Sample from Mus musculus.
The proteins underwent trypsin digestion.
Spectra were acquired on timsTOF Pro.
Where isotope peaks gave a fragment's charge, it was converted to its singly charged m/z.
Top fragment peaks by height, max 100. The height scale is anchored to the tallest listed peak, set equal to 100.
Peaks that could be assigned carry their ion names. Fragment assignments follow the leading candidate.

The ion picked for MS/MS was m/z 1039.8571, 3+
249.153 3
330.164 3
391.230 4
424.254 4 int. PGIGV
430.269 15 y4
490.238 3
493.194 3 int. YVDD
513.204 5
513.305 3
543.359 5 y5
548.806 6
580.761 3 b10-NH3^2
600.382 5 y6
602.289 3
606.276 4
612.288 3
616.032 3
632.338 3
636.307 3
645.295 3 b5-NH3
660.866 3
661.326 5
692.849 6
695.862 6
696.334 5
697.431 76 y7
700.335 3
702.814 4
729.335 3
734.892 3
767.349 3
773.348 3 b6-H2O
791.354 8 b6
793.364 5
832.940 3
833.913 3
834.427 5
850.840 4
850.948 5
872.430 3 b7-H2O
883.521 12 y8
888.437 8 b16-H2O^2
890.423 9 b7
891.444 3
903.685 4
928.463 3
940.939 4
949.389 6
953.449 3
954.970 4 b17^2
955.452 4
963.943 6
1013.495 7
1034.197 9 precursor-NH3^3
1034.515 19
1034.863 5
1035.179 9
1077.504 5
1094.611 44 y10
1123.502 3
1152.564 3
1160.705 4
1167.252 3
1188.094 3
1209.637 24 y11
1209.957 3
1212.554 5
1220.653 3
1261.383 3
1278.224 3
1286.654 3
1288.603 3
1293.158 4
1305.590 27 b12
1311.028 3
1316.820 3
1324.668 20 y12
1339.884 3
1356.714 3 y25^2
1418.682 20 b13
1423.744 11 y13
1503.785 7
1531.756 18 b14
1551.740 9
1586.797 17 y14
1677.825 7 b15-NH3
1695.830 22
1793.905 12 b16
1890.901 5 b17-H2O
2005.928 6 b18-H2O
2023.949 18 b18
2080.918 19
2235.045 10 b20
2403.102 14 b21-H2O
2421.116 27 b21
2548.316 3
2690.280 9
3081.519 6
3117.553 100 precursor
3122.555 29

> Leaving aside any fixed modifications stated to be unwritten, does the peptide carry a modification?
None.

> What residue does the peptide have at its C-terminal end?
Arginine (R)

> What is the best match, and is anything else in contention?
- EEFKQEVEGTAGLLYVDDPNWPGIGVVR	near certain